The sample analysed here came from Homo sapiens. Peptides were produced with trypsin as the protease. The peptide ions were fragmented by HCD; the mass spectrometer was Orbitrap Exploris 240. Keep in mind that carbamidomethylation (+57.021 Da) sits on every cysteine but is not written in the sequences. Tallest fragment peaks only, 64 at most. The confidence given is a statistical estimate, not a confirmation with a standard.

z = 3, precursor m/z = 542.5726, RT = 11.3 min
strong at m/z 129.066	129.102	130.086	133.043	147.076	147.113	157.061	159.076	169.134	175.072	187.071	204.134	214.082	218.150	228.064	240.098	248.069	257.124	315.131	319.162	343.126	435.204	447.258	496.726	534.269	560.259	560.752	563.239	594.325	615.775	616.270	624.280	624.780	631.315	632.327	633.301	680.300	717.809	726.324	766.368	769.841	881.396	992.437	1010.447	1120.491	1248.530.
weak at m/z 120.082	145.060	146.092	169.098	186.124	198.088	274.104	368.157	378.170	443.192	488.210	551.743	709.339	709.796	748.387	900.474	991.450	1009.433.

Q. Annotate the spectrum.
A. 120.082 is imm F | 129.102 is y1-H2O | 130.086 is y1-NH3 | 145.060 is SG internal | 147.076 is a2 | 147.113 is y1 | 157.061 is b2-H2O | 159.076 is GE-CO internal | 175.072 is b2 | 186.124 is y2-H2O | 187.071 is GE internal | 204.134 is y2 | 214.082 is b3-H2O | 257.124 is QQ internal | 274.104 is SGE internal | 315.131 is GEQ internal | 319.162 is y3 | 343.126 is b4-H2O | 443.192 is GEQQ internal | 447.258 is y4 | 496.726 is y9-NH3 2+ | 560.259 is y10-H2O 2+ | 560.752 is y10-NH3 2+ | 594.325 is y5 | 624.280 is y11-H2O 2+ | 624.780 is y11-NH3 2+ | 717.809 is y13-NH3 2+ | 726.324 is y13 2+ | 766.368 is y7 | 769.841 is y14 2+ | 881.396 is y8 | 991.450 is y9-H2O | 992.437 is y9-NH3 | 1120.491 is y10-NH3

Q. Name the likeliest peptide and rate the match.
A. SSGEQQQN(deam)GDFKDGK (99%)

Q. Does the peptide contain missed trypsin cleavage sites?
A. Count: 1. Location: after K12.